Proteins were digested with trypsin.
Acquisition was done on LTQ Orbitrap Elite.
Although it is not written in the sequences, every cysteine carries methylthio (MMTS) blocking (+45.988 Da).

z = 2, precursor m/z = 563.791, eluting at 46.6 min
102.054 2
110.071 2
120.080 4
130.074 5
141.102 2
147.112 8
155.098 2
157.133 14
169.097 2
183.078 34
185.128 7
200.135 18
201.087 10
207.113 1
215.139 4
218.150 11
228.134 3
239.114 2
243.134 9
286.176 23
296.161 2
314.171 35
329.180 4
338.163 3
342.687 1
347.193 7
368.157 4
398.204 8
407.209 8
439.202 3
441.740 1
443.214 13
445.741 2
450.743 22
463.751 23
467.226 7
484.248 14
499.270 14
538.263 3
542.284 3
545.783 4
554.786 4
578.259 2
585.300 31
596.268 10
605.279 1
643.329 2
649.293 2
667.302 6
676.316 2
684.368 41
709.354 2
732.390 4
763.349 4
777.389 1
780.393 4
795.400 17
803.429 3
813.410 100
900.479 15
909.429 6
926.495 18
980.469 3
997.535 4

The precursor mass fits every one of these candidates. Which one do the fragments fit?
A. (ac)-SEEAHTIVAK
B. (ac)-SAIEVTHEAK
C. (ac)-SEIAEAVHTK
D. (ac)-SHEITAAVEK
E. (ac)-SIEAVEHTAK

B ((ac)-SAIEVTHEAK). Matched b and y ions by option: 6 for A, 21 for B, 7 for C, 4 for D and 12 for E.

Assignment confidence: secure
Ion assignments: 147.11 [y1], 218.15 [y2], 347.19 [y3], 484.25 [y4], 585.30 [y5], 684.37 [y6], 342.69 [y6++], 813.41 [y7], 407.21 [y7++], 926.50 [y8], 463.75 [y8++], 997.54 [y9], 499.27 [y9++], 201.09 [b2], 314.17 [b3], 443.21 [b4], 542.28 [b5], 643.33 [b6], 780.39 [b7], 909.43 [b8], 980.47 [b9], 329.18 [y3-H2O], 467.23 [y4-NH3], 795.40 [y7-H2O], 398.20 [y7-H2O++], 183.08 [b2-H2O], 296.16 [b3-H2O], 102.05 [a1], 286.18 [a3], 554.79 [precursor-H2O++], 157.13 [int(AI-CO)], 185.13 [int(AI)], 215.14 [int(IE-CO)], 239.11 [int(TH)], 243.13 [int(IE)], 368.16 [int(THE)], 110.07 [imm(H)]